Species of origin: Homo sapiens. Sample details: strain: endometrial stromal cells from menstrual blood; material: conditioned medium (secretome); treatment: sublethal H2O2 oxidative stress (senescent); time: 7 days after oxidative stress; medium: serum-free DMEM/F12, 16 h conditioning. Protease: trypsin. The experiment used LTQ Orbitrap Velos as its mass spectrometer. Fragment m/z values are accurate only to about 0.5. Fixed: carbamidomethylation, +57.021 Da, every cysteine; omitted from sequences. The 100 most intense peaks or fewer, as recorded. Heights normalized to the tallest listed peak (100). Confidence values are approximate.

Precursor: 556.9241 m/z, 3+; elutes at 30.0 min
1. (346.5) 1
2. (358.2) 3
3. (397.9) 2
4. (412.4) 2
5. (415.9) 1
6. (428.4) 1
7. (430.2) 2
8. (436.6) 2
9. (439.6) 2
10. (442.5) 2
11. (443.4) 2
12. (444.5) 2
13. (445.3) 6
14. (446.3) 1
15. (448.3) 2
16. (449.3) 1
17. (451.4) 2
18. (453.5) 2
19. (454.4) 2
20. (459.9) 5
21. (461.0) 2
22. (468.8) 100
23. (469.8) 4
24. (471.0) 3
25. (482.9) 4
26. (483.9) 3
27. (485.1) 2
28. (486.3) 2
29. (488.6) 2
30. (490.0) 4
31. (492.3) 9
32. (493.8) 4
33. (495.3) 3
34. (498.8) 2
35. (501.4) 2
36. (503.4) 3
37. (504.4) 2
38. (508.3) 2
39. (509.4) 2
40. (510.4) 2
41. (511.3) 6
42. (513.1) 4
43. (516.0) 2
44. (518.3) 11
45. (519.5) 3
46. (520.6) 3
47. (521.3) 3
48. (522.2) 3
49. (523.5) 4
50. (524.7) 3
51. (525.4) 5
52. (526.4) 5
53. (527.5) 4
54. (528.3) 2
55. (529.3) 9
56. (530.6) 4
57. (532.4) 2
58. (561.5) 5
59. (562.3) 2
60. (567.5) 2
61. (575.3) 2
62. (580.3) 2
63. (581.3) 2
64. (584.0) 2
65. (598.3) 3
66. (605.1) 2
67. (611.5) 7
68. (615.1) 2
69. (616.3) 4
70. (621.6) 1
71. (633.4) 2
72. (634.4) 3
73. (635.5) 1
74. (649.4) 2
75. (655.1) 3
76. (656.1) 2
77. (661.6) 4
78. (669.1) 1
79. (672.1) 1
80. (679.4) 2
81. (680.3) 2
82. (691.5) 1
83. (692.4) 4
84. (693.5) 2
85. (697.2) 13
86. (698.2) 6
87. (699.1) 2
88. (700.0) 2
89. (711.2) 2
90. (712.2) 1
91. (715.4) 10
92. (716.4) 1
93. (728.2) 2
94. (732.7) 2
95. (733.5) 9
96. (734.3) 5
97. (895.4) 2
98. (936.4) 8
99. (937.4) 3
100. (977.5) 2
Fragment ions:
- 692.4: y6
- 936.4: y8
- 468.8: y8(2+)
- 518.3: y9(2+)
- 634.4: b7
- 733.5: b8
- 697.2: y13-NH3(2+)
- 529.3: b6-H2O
- 715.4: b8-H2O
- 693.5: y6 isotope
- 716.4: b8-H2O isotope
- 734.3: b8 isotope
- 937.4: y8 isotope
Interpretation: SDGSTVSVPM[Oxidation]MAQTNK (prob. 85%); or other (prob. 15%)
Theoretical neutral mass: 1667.7495 Da | Mass error: +0.6 ppm | Share of listed intensity explained: 44% | Cleavages seen: 3 of 15 | Species: Homo sapiens | Stretches of unproven order: S1-S7, P9-M10, M11-K16